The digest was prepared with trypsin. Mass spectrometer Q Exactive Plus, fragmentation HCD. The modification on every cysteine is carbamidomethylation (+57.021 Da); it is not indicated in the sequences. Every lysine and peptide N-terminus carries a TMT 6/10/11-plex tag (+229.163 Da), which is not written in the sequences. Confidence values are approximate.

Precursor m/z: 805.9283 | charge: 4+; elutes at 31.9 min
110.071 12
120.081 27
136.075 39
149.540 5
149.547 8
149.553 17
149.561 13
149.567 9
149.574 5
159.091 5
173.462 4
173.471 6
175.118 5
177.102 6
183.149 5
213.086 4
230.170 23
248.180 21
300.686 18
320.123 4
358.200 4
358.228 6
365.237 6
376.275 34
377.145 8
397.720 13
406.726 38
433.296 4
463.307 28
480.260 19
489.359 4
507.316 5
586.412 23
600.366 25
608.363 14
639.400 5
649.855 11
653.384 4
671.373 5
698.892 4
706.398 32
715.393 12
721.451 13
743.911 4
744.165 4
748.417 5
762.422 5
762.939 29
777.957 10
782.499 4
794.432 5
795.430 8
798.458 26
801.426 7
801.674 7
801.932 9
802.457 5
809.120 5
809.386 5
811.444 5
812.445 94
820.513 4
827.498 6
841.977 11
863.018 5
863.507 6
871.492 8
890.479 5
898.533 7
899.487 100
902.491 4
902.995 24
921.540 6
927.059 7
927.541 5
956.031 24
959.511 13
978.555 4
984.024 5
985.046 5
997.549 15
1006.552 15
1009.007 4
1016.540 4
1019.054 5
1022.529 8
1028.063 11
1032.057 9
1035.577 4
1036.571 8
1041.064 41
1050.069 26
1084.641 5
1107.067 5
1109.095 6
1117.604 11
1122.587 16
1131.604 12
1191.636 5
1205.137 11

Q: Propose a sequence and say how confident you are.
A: QFGGLRPPSELIASDLTSYFPDHSK
P(correct): 99%

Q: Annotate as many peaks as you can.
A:
110.071: imm H
120.081: imm F
136.075: imm Y
213.086: int(PD)
230.170: tag ion
300.686: y3^2
358.200: y4^2
358.228: b1
376.275: y1
397.720: y5-H2O^2
406.726: y5^2
463.307: y2
480.260: y6^2
600.366: y3
649.855: b10^2
706.398: b11^2
715.393: y4
762.939: b12^2
794.432: y5-H2O
798.458: b13^2
801.426: precursor-H2O^4
801.674: precursor-NH3^4
801.932: precursor-NH3^4 13C
812.445: y5
841.977: b14^2
871.492: b6-NH3
890.479: b15-H2O^2
899.487: b15^2
956.031: b16^2
959.511: y6
997.549: b17-H2O^2
1006.552: b17^2
1041.064: b18-H2O^2
1050.069: b18^2
1131.604: b19^2
1205.137: b20^2

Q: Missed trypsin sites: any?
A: No, none.